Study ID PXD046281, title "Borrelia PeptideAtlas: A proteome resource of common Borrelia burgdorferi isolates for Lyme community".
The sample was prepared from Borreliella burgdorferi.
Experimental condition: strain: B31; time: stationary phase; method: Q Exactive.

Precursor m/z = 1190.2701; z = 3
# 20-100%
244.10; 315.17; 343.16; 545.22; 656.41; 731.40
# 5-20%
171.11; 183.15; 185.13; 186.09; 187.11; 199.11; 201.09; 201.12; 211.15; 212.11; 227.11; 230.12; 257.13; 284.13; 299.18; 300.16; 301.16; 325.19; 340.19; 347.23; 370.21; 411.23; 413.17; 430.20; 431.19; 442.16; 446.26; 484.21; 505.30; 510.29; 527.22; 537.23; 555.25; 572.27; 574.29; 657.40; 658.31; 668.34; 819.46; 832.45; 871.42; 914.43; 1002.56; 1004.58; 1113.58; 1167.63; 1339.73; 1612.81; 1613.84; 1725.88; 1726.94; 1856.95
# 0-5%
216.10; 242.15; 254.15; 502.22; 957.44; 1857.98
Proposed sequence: none found
Measured neutral mass: 3567.788 Da